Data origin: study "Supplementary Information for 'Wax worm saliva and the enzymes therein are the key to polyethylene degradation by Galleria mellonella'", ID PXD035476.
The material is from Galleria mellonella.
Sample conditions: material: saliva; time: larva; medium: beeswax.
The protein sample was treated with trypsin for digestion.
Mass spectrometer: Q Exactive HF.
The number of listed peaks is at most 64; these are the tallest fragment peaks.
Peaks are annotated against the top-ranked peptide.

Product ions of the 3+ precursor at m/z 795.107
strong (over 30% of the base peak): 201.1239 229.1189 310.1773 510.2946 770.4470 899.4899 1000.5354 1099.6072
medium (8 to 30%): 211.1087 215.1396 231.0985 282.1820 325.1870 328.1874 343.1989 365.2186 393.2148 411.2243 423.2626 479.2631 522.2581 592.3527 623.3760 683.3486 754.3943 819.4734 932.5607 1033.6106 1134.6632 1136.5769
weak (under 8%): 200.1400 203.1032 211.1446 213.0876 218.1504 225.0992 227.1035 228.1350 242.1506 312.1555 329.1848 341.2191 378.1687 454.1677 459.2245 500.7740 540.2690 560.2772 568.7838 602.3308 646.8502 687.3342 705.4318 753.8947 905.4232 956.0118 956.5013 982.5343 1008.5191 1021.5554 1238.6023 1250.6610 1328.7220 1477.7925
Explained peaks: {"218.1504": "y2 +AK", "365.2186": "y3 +F", "479.2631": "y4 +N", "592.3527": "y5 +L", "705.4318": "y6 +L", "819.4734": "y7 +N", "932.5607": "y8 +I", "1033.6106": "y9 +T", "1134.6632": "y10 +T", "215.1396": "b2 +IT", "343.1989": "b3 +Q", "770.4470": "b7", "1021.5554": "b9 +HN", "1136.5769": "b10 +D", "568.7838": "b10 2+", "200.1400": "y2-H2O", "201.1239": "y2-NH3", "956.0118": "y17-NH3 2+", "325.1870": "b3-H2O", "560.2772": "b10-NH3 2+", "329.1848": "TIN internal", "341.2191": "IQV internal", "454.1677": "SHND internal"}
Candidate: ITQIQVSHNDLTTINLLNFAK - 0.99
Modified residues: none
Share of listed intensity explained: 39%
Backbone bonds with an ion: 14 of 20
Source protein: LOW QUALITY PROTEIN: protein artichoke-like (LOC113512725, A0A6J1WF46)
Position in protein: 146-166
Organism: Galleria mellonella
Measured neutral mass: 2382.299 Da
Residues the ladder does not order: I1-T2, I4-S7, H8-N9, A20-K21